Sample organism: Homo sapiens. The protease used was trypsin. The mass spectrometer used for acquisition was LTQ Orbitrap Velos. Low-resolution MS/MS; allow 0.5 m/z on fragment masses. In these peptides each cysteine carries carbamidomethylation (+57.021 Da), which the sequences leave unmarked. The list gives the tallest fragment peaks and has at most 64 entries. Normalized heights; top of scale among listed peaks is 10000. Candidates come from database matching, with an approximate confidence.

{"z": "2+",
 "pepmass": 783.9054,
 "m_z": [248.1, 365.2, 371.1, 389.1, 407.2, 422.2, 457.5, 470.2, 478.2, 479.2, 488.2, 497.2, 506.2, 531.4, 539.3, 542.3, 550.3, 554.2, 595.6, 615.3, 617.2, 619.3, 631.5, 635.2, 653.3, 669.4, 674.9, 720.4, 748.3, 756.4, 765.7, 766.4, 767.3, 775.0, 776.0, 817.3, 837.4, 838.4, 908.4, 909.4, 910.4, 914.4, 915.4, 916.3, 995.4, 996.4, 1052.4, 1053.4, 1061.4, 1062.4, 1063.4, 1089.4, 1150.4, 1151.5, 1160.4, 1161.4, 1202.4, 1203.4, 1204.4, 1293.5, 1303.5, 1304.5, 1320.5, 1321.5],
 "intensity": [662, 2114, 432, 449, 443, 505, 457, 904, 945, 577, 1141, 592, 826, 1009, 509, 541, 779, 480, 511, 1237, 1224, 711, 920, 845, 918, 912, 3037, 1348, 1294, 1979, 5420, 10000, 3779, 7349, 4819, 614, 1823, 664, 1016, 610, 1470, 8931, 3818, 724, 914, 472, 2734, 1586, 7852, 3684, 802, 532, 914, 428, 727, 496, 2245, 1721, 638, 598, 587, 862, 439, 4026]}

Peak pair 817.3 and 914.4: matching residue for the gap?
With a residue mass of 97.1, proline (P) matches the gap of 97.1.

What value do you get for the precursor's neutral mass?
Subtract 1.00728 from the m/z and multiply the result by 2: 1565.796 Da.

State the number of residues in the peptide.
It contains 14 residues.

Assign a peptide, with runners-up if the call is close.
FASTVFPSDHIPSR(+6) - firm

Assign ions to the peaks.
{"365.2": "y3", "478.2": "y4", "615.3": "y5", "817.3": "y7", "914.4": "y8", "1061.4": "y9", "531.4": "y9++", "1160.4": "y10", "631.5": "y11++", "674.9": "y12++", "407.2": "b4", "506.2": "b5", "653.3": "b6", "837.4": "b8", "1089.4": "b10", "1202.4": "b11", "389.1": "b4-H2O", "488.2": "b5-H2O", "635.2": "b6-H2O", "775.0": "precursor-H2O++", "838.4": "b8 isotope", "915.4": "y8 isotope", "1062.4": "y9 isotope", "1161.4": "y10 isotope", "1203.4": "b11 isotope"}

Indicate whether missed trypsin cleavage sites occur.
It has none.

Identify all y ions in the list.
y3, y4, y5, y7, y8, y9, y10, y11 and y12.